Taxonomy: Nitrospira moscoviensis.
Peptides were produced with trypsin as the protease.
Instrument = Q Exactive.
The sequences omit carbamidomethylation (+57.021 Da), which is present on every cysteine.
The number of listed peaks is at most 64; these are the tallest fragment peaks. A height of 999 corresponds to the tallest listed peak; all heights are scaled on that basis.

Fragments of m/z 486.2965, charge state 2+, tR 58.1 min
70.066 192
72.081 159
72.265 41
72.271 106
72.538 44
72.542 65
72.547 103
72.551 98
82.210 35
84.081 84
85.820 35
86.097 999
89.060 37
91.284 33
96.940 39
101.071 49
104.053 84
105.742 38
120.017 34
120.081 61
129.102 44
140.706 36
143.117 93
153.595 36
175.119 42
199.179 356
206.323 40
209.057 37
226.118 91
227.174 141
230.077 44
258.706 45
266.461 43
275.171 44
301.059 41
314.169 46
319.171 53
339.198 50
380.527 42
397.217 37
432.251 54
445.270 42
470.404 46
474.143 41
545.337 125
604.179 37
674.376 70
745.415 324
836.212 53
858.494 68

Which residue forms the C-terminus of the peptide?
That is arginine (R).

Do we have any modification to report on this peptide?
No modification to report.

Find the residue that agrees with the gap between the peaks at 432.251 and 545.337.
Subtraction gives 113.086, which matches the residue mass of leucine or isoleucine (L/I) (113.084).

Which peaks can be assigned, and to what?
y1 +R 175.12; y3 +GS 319.17; y4 +L 432.25; y5 +L 545.34; y6 +E 674.38; y7 +A 745.42; y8 +L 858.49; b2 +IL 227.17; a2 199.18; LAE internal 314.17; imm(L/I) 86.10

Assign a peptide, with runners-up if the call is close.
#1 ILAELLGSR (near certain)

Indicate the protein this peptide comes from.
threonine-phosphate decarboxylase (cobD, A0A0K2GBD4), residues 364 to 372.

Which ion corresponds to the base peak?
The peak at m/z 86.097 comes from imm(L/I), that is, the immonium ion of leucine or isoleucine.